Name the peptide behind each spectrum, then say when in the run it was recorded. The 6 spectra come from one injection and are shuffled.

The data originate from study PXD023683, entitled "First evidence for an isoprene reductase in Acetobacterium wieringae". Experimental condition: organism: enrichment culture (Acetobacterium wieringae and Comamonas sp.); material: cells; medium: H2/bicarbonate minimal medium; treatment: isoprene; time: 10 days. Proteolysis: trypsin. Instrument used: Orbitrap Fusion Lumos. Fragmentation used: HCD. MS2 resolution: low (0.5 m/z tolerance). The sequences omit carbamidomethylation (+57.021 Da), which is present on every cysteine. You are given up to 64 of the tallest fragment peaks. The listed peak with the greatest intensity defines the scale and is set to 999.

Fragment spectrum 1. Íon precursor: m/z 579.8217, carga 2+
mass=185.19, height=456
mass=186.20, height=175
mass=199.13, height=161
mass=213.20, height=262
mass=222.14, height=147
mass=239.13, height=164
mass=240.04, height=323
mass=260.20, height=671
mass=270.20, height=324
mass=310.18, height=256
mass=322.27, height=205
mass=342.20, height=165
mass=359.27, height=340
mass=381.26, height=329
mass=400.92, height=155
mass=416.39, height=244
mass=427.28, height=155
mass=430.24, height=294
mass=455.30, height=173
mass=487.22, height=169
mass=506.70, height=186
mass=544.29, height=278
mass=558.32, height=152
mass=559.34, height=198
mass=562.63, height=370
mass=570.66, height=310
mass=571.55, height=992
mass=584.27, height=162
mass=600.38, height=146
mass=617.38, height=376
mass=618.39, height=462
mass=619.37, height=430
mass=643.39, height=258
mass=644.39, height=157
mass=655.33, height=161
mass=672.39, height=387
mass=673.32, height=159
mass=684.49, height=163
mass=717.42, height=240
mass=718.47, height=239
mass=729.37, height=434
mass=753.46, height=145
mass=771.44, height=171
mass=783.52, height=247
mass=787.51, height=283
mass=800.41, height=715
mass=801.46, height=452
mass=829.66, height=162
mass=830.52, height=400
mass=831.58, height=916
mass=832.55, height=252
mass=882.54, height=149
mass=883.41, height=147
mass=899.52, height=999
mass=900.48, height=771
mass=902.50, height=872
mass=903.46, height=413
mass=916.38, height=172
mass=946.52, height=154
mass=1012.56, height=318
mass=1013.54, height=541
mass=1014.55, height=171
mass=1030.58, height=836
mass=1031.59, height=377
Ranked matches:
#1 KQDDIEAVIK, 0.99
Matched peaks:
- 239.13: b2-18
- 260.20: y2
- 359.27: y3
- 430.24: y4
- 487.22: b4
- 559.34: y5
- 570.66: precursor-18^2+
- 600.38: b5
- 672.39: y6
- 673.32: y6 isotope
- 729.37: b6
- 787.51: y7
- 800.41: b7
- 801.46: b7 isotope
- 882.54: b8-17
- 899.52: b8
- 902.50: y8
- 903.46: y8 isotope
- 1012.56: b9
- 1030.58: y9
- 1031.59: y9 isotope
Elution time: 28.3 minutes

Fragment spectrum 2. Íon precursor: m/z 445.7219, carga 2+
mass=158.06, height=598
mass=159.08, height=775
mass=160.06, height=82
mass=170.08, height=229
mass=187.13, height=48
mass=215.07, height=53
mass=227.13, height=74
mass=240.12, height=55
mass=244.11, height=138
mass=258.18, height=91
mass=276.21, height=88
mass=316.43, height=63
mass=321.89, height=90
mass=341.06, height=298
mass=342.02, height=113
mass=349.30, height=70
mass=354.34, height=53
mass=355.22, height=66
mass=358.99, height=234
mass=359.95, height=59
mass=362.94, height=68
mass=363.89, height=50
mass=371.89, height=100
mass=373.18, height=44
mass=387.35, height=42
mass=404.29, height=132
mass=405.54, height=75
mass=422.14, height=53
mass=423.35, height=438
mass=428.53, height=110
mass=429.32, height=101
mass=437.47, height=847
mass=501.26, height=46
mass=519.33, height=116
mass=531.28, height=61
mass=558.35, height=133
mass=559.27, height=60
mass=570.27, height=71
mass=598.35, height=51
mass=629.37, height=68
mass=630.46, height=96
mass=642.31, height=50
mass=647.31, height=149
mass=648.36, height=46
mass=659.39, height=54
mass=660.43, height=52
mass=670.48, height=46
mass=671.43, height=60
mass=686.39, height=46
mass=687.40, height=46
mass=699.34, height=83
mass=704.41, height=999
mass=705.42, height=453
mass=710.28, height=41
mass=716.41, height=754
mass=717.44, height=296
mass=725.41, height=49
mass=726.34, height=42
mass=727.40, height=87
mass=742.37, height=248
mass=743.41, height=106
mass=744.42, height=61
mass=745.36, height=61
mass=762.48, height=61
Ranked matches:
#1 WGQDKEK, 0.99
Matched peaks:
- 244.11: b2
- 258.18: y2-18
- 276.21: y2
- 355.22: b3-17
- 404.29: y3
- 501.26: y4-18
- 519.33: y4
- 598.35: b5-17
- 629.37: y5-18
- 647.31: y5
- 648.36: y5 isotope
- 686.39: y6-18
- 704.41: y6
- 705.42: y6 isotope
- 727.40: b6-17
Elution time: 20.0 minutes

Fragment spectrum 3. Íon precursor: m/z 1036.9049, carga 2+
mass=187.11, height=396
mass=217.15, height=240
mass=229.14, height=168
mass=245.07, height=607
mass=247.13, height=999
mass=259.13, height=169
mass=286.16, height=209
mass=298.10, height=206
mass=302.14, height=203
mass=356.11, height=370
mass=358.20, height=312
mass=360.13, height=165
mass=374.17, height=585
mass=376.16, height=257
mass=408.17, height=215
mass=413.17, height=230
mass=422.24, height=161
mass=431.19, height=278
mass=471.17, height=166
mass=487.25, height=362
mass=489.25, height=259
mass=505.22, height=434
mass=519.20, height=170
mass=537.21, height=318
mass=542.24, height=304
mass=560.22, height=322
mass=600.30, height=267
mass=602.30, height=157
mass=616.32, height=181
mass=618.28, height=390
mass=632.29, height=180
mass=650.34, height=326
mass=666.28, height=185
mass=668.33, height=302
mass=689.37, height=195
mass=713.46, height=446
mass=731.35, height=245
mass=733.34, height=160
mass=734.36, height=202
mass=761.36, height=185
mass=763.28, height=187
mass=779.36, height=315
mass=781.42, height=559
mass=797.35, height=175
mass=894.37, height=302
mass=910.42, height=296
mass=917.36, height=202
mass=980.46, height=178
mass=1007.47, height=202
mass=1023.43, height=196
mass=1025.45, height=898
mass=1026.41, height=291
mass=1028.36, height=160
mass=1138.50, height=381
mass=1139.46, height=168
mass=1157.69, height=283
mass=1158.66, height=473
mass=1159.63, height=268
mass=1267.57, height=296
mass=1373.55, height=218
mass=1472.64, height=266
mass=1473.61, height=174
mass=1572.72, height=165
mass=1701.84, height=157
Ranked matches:
#1 IMDEEYEDLEEDEGEVE, 0.99
Matched peaks:
- 217.15: a2
- 229.14: y2-18
- 245.07: b2
- 247.13: y2
- 358.20: y3-18
- 360.13: b3
- 376.16: y3
- 471.17: b4-18
- 489.25: b4
- 600.30: b5-18
- 618.28: b5
- 763.28: b6-18
- 781.42: b6
- 910.42: b7
- 917.36: y8-18
- 1007.47: b8-18
- 1025.45: b8
- 1026.41: b8 isotope
- 1138.50: b9
- 1139.46: b9 isotope
- 1267.57: b10
Elution time: 34.5 minutes

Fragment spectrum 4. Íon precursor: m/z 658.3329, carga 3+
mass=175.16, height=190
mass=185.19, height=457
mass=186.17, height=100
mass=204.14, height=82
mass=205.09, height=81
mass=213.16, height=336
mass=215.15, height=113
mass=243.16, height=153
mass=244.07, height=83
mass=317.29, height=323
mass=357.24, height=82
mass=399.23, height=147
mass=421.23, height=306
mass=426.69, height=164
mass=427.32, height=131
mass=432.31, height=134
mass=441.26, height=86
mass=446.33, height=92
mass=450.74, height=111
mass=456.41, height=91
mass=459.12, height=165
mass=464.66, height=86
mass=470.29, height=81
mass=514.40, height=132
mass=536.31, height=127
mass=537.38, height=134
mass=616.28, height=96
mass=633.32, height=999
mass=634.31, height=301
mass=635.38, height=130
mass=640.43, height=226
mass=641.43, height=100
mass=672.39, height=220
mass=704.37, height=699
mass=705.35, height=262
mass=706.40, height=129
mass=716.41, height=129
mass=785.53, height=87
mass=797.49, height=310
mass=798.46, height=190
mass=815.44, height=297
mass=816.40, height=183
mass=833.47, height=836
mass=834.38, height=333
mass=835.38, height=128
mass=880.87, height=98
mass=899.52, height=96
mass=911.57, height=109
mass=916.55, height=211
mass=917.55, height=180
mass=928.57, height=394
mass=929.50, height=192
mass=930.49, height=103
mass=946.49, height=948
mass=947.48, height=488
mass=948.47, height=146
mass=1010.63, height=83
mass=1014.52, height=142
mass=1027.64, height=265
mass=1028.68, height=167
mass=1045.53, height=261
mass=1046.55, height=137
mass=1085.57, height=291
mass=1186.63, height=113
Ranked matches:
#1 LVLDKNNMVIEAPDMDR, 0.99
Matched peaks:
- 175.16: y1
- 185.19: a2
- 213.16: b2
- 317.29: y5^2+
- 399.23: b7^2+
- 421.23: y3
- 441.26: b4
- 514.40: b9^2+ or y9-18^2+
- 536.31: y4
- 616.28: y5-17
- 633.32: y5
- 634.31: y5 isotope
- 704.37: y6
- 705.35: y6 isotope
- 797.49: b7
- 798.46: b7 isotope
- 815.44: y14-18^2+ or y7-18
- 833.47: y7
- 834.38: y7 isotope
- 880.87: y15^2+
- 928.57: b8
- 929.50: b8 isotope
- 946.49: y8
- 947.48: y8 isotope
- 1027.64: b9
- 1028.68: b9 isotope
- 1045.53: y9
- 1046.55: y9 isotope
Elution time: 33.7 minutes

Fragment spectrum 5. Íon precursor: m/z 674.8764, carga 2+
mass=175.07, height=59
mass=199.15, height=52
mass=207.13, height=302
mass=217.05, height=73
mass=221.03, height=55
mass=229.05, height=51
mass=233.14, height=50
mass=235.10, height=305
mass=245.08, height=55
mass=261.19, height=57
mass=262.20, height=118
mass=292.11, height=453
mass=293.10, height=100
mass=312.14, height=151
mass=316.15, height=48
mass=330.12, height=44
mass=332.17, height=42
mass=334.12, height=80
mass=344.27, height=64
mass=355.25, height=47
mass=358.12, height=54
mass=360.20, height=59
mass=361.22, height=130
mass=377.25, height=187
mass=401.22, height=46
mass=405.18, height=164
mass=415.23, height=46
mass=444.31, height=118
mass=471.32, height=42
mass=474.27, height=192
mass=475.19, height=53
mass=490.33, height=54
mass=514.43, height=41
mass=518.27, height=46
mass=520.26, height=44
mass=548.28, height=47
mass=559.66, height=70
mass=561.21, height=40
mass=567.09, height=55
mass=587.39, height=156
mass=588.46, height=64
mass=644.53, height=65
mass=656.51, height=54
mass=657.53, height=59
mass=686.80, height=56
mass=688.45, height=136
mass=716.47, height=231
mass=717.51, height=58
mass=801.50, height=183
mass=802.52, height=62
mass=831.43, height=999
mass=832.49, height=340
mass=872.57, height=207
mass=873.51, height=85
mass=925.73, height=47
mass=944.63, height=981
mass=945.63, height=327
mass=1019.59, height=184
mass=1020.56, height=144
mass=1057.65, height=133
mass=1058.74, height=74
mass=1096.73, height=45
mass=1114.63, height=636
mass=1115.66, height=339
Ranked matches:
#1 AYGLIDEIIVSR, 0.99
Matched peaks:
- 175.07: y1
- 207.13: a2
- 217.05: b2-18
- 235.10: b2
- 245.08: y2-17
- 262.20: y2
- 292.11: b3
- 344.27: y3-17
- 361.22: y3
- 377.25: a4
- 405.18: b4
- 474.27: y4
- 475.19: y4 isotope
- 490.33: a5
- 518.27: b5
- 587.39: y5
- 588.46: y5 isotope
- 716.47: y6
- 717.51: y6 isotope
- 831.43: y7
- 832.49: y7 isotope
- 944.63: y8
- 945.63: y8 isotope
- 1057.65: y9
- 1058.74: y9 isotope
- 1096.73: y10-18
- 1114.63: y10
- 1115.66: y10 isotope
Elution time: 39.6 minutes

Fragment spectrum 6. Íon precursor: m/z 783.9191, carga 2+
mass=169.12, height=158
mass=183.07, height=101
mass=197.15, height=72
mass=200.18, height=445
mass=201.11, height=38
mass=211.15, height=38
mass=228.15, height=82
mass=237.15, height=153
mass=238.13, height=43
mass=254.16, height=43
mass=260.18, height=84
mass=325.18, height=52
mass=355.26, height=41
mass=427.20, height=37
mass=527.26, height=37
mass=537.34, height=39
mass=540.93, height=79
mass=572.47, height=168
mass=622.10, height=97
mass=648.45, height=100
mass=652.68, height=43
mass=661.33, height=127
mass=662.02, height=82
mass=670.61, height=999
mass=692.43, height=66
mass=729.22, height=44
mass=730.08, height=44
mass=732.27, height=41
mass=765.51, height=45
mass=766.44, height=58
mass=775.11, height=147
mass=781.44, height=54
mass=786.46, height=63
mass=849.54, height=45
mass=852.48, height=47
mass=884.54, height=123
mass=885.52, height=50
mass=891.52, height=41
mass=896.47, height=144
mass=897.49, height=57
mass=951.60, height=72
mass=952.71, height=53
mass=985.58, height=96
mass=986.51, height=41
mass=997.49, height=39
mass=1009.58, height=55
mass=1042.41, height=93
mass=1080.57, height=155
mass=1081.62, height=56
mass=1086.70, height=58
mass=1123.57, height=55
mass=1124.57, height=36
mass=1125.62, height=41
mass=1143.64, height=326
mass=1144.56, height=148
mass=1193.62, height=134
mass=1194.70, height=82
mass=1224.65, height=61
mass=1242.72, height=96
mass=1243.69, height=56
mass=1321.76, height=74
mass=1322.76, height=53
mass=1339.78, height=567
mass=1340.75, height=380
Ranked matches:
#1 NIPVGTTVHCVELK, 0.99
Matched peaks:
- 200.18: a2
- 211.15: b2-17
- 228.15: b2
- 260.18: y2
- 325.18: b3
- 572.47: y10^2+
- 622.10: y11^2+
- 648.45: y5
- 670.61: y12^2+
- 765.51: b8-17
- 775.11: precursor-18^2+
- 884.54: y7
- 885.52: y7 isotope
- 891.52: a9
- 985.58: y8
- 986.51: y8 isotope
- 1086.70: y9
- 1125.62: y10-18
- 1143.64: y10
- 1144.56: y10 isotope
- 1224.65: y11-18
- 1242.72: y11
- 1243.69: y11 isotope
- 1321.76: y12-18
- 1339.78: y12
- 1340.75: y12 isotope
Elution time: 30.1 minutes